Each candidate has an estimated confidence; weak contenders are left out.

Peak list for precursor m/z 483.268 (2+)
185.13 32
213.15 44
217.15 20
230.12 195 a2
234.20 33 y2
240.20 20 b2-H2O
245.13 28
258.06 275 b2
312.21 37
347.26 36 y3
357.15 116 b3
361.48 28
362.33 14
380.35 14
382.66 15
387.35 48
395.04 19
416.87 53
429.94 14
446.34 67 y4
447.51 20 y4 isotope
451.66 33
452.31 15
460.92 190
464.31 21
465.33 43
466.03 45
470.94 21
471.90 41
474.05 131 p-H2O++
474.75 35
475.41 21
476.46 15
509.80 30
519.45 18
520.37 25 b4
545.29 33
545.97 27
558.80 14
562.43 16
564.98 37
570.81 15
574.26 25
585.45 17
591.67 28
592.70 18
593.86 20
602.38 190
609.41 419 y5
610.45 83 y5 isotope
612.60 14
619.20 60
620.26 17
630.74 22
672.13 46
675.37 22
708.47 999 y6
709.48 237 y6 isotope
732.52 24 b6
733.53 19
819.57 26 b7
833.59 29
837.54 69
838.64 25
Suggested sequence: AE(cam)VYVLSK
Est. probability: 0.70
Other candidates: something else (0.30)
Neutral mass: 964.521 Da

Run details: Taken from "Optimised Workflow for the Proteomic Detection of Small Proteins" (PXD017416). The material is from Bacillus subtilis subsp. subtilis str. 168. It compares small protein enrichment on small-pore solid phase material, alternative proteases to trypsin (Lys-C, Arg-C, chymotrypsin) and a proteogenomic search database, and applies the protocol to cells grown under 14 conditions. The sample: strain: 168 trp+; material: cells (intracellular proteins); extract: Lys-C digest; method: LTQ Orbitrap Elite, CID. The protease used was trypsin. Dissociation method: CID. Fragment tolerance: 0.5 m/z.